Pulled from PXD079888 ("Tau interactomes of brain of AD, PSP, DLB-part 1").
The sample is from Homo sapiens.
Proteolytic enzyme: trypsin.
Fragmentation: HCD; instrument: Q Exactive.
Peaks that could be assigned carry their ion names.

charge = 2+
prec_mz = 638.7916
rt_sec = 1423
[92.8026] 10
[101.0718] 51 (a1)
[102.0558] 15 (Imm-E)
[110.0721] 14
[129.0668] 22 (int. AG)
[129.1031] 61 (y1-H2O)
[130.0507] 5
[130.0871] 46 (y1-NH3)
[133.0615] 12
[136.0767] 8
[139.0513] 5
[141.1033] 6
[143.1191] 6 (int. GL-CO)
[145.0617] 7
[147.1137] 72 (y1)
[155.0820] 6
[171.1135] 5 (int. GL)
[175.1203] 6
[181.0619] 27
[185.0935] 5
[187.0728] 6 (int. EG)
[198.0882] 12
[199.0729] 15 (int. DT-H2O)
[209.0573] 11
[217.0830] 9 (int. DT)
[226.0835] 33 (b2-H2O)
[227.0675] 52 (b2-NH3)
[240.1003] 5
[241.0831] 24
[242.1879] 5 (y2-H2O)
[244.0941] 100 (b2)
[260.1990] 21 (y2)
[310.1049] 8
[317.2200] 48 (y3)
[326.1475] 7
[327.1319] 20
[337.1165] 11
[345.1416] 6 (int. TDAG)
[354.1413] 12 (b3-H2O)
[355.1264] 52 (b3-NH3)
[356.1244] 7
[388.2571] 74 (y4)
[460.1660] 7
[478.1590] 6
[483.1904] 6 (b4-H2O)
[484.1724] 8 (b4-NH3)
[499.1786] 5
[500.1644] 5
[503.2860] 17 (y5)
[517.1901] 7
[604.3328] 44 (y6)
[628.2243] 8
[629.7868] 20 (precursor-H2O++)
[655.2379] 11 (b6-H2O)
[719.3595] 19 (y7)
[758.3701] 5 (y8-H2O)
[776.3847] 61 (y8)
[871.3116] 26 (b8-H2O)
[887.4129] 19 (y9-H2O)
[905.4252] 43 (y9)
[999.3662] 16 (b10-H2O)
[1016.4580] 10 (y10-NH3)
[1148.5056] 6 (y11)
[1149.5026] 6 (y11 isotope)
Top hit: QDQEGDTDAGLK (almost certain)
Mods: none
Cleavages seen: 11 of 11
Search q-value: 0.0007
Source protein: Microtubule-associated protein tau (MAPT, P10636)
Observed mass: 1275.569 Da
Termini: one end was not made by the enzyme
Order taken from the database: none